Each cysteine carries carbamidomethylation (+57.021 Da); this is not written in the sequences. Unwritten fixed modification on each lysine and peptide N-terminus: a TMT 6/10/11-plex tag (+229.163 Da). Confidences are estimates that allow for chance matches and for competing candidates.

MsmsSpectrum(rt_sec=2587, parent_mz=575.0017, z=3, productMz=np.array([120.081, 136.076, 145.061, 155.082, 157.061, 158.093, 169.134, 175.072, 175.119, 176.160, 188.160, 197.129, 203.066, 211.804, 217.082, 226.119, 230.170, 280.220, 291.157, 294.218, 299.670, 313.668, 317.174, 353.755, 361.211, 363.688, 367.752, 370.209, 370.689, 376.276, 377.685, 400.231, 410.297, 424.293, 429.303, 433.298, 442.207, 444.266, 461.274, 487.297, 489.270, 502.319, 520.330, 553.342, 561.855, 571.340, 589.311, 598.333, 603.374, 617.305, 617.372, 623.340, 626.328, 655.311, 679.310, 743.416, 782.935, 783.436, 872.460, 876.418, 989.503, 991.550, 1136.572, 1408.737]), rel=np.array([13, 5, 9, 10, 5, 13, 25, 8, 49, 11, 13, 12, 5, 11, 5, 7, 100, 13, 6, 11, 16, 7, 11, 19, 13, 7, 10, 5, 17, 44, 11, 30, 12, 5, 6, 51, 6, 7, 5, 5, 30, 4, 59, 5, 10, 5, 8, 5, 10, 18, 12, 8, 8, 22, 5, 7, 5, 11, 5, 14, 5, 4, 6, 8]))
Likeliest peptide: KFIGGSGQVSER, probability 99%
Elemental formula: C70[13C]8H129N19[15N]2O22
Theoretical neutral mass: 1721.9830 Da
Bond coverage: 6 of 11
Protein: Amine oxidase [flavin-containing] B (Maob, Q8BW75)
Residues: 209-220
Protein's organism: Mus musculus
Observed mass: 1721.983 Da
Residues whose order the peaks leave open: G4-G7, V9-E11
Assigned peaks: 230.170 intact tag, 175.119 y1, 876.418 y9, 120.081 Imm-F, 158.093 y1-NH3, 617.372 b8 2+, 294.218 b1 2+, 367.752 b2 2+, 1136.572 y11, 553.342 b7 2+, 989.503 y10, 424.293 b3 2+

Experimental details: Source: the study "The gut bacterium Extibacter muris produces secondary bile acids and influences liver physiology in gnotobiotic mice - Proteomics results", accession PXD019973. Sample species: Mus musculus. Experimental condition: material: liver. Proteins were digested with trypsin. Acquisition was done on Q Exactive HF.